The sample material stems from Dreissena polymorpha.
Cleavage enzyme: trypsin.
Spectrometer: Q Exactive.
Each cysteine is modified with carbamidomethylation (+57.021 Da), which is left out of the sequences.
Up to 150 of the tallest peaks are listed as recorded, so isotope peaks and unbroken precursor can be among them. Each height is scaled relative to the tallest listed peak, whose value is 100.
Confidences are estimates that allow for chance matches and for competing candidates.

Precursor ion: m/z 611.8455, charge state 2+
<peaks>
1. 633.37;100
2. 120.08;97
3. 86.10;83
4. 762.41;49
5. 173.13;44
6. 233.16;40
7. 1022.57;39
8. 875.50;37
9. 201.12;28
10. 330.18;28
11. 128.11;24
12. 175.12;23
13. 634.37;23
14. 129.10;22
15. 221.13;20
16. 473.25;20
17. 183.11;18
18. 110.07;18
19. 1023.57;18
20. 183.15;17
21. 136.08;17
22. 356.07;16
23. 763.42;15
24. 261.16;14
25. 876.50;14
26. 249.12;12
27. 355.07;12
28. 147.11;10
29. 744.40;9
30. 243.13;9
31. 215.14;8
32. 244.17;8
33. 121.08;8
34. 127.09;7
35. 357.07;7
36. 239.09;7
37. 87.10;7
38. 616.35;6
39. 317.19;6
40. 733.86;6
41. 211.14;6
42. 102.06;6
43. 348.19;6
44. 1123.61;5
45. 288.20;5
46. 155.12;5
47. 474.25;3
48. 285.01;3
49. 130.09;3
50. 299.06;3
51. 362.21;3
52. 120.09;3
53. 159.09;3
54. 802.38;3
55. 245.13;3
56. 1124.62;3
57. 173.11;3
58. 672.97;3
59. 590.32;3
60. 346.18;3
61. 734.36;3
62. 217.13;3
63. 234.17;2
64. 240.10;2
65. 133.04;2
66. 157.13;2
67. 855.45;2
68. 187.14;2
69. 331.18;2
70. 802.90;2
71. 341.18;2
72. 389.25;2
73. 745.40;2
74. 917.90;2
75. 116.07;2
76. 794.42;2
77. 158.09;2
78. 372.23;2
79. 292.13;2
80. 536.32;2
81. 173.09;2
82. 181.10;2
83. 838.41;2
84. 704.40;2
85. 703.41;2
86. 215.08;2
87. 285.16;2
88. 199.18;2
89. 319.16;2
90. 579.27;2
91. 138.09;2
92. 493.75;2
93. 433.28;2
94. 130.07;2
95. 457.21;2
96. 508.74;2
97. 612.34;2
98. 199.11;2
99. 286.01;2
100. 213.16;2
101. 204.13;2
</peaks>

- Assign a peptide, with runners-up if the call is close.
  VTFIEPFTLR
Match confidence: 99%

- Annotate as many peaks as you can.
  175.12	y1
288.20	y2
389.25	y3
536.32	y4
633.37	y5
317.19	y5^2
762.41	y6
875.50	y7
1022.57	y8
1123.61	y9
201.12	b2
348.19	b3
590.32	b5
158.09	y1-NH3
372.23	y3-NH3
616.35	y5-NH3
744.40	y6-H2O
183.11	b2-H2O
330.18	b3-H2O
173.13	a2
187.14	internal TL-CO
215.14	internal TL
217.13	internal PF-CO
221.13	internal TF-CO
233.16	internal FI-CO
243.13	internal IE
245.13	internal PF
249.12	internal TF
261.16	internal FI
346.18	internal PFT
362.21	internal TFI
86.10	imm. L/I
102.06	imm. E
120.08	imm. F
87.10	imm. L/I 13C
121.08	imm. F 13C
234.17	internal FI-CO 13C
331.18	b3-H2O 13C
634.37	y5 13C
745.40	y6-H2O 13C
763.42	y6 13C
876.50	y7 13C
1023.57	y8 13C
1124.62	y9 13C

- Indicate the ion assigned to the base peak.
  The peak at m/z 633.37 comes from y5, that is, the last 5 residues (PFTLR), charge 1+.